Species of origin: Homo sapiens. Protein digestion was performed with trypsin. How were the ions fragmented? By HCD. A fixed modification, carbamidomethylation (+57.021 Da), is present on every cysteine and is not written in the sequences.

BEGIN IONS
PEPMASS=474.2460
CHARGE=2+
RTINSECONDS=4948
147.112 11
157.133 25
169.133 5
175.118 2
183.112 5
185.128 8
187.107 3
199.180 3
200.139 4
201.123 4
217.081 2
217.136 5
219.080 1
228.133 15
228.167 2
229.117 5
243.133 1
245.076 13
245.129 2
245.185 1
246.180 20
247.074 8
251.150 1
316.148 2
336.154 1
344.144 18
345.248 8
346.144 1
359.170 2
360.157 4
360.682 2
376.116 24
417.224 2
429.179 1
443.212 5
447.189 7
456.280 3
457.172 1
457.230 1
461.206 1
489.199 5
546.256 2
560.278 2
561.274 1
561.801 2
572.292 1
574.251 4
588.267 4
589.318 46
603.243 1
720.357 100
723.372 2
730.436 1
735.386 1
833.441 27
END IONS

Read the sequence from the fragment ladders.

The precursor is at m/z 474.2460, its charge is 2+, and its neutral mass is 946.477 Da.

Start at 19.018 (water plus a proton) and follow the y series from the C-terminus:
y1 147.112: +128.094 = K
y2 246.180: +99.068 = V
y3 345.248: +99.068 = V
y5 589.318: +244.070 = possibly D + E, or M(+15.99) + P
y6 720.357: +131.039 = M
y7 833.441: +113.084 = L/I
How far from the last y ion to MH+? 114.04 = maybe N, or G + G

b ions in order from the N-terminus, measured from a proton (1.007):
b2 228.133: +227.126 = possibly A + R, or L/I + N, or Q + V
b3 359.170: +131.037 = M
b5 603.243: +244.073 = possibly D + E, or M(+15.99) + P
From: last b ion; to: whole peptide (MH+ - H2O); difference: 326.23 = a gap that this step does not resolve

The steps fix [114.04 Da]LM[244.073 Da]VVK, where a mass stands for residues that they leave open. Leu and Ile weigh the same, so both are written L.

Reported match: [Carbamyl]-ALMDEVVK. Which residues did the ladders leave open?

114.04 Da is [Carbamyl]-A, whose residues add up to 114.043.
244.073 Da is DE, whose residues add up to 244.070.
The whole peptide comes to 946.479 Da, against 946.477 measured.

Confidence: confident
Annotated peaks: y1 at 147.112 | a2 at 200.139 | int EV-28 at 201.123 | int DE-28 at 217.081 | int LM-28 at 217.136 | int MD-28 at 219.080 | b2 at 228.133 | int EV at 229.117 | int DE at 245.076 | int LM at 245.129 | y2 at 246.180 | int MD at 247.074 | int DEV at 344.144 | y3 at 345.248 | b3 at 359.170 | int LMD at 360.157 | y6^2 at 360.682 | int MDE at 376.116 | y7^2 at 417.224 | int DEVV at 443.212 | y4-18 at 456.280 | int LMDE at 489.199 | y5-17 at 572.292 | y5 at 589.318 | b5 at 603.243 | y6 at 720.357 | y7 at 833.441